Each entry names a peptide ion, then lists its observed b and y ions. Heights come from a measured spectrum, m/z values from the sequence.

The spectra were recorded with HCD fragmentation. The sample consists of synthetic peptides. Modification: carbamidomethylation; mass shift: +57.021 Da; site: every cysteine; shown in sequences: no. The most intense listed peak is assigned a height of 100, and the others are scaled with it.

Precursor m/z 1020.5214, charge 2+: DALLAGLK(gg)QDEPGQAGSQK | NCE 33
147.113 3 y1
187.071 21 b2
275.171 3 y2
300.155 78 b3
362.203 6 y3
413.239 28 b4
419.225 22 y4
484.277 14 b5
490.262 24 y5
541.298 21 b6
618.321 5 y6
654.382 7 b7
675.342 8 y7
693.834 9 y12^2
750.376 2 y13^2
772.395 100 y8
778.887 5 y14^2
814.405 4 y15^2
870.947 4 y16^2
883.439 11 b17^2
896.520 5 b8
901.437 23 y9
1016.464 28 y10
1139.605 3 b10
1144.523 23 y11
1268.648 2 b11
1386.661 20 y12
1499.745 5 y13
1556.766 20 y14
1627.803 12 y15
1740.887 2 y16

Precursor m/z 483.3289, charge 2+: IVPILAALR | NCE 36
175.119 10 y1
213.160 7 b2
288.203 1 y2
359.240 6 y3
377.253 10 y7^2
430.277 26 y4
543.361 100 y5
656.445 30 y6
753.498 68 y7

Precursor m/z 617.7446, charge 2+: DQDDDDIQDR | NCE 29
175.119 13 y1
244.093 37 b2
290.146 18 y2
359.120 8 b3
418.204 31 y3
474.147 3 b4
531.289 24 y4
589.174 3 b5
646.315 23 y5
704.201 1 b6
761.342 26 y6
876.369 32 y7
991.396 100 y8

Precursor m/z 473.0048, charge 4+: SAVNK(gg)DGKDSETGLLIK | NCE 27
147.113 53 y1
159.076 80 b2
187.144 10 y3^2
243.686 8 y4^2
258.145 24 b3
260.197 40 y2
322.721 15 y6^2
372.188 11 b4
373.281 70 y3
486.365 33 y4
506.611 10 y13^3
515.252 9 b9^2
543.386 100 y5
544.625 21 y14^3
577.648 40 y15^3
580.830 23 y11^2
623.289 18 b11^2
638.343 45 y12^2
644.434 62 y6
673.813 7 b12^2
702.323 24 b13^2
759.412 29 y13^2
773.477 10 y7
816.434 26 y14^2
860.509 8 y8
975.536 13 y9

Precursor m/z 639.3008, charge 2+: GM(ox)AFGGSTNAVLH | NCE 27
156.077 13 y1
205.064 63 b2
269.161 14 y2
276.101 75 b3
368.229 8 y3
423.170 16 b4
439.266 3 y4
480.191 5 b5
501.754 7 y10^2
553.309 6 y5
610.790 4 y12^2
654.357 12 y6
741.389 11 y7
798.410 26 y8
855.432 100 y9
910.372 2 b10
1002.500 52 y10
1073.537 48 y11

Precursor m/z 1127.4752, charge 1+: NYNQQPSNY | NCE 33
278.114 70 b2
296.124 20 y2
383.156 12 y3
392.156 31 b3
480.209 100 y4
520.215 53 b4
608.267 6 y5
648.274 27 b5